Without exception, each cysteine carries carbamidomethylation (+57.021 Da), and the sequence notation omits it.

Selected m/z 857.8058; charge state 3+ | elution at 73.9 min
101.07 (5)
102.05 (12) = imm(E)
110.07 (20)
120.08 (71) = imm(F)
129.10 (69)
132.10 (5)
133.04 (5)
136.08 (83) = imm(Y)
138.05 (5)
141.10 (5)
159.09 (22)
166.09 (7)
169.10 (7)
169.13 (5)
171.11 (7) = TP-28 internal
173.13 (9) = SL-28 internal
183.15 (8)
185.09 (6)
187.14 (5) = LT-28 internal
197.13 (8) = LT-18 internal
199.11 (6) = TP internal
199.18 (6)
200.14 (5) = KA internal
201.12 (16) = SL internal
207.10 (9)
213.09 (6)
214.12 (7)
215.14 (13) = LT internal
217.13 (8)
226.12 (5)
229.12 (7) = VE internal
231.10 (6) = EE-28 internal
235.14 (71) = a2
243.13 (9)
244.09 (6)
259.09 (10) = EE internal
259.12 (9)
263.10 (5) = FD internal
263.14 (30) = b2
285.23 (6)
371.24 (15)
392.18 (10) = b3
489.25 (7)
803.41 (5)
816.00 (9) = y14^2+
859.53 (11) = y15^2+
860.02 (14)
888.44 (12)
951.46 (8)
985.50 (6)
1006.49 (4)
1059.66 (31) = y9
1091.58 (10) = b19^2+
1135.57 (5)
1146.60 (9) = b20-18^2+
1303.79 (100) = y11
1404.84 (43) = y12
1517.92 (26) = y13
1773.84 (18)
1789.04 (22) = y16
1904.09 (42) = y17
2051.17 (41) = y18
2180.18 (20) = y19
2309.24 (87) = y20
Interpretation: YVEEFDASLLTPFPLLKAFKSR
Estimated confidence: 90%
Could also be: none
Modified residues: none
Molecular formula: C123H187N27O33
Calculated mass: 2570.3785 Da
Precursor error: +6.6 ppm
Order taken from the database: Y1-V2, P12-F13, P14-F19, K20-R22

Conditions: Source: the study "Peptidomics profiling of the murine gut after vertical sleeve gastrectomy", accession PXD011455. The origin of the sample is Mus musculus. The sample: extract: 80% acetonitrile supernatant, HLB solid phase extraction, reduced and alkylated peptides. Digestion enzyme: none used. Instrument for these spectra: Q Exactive.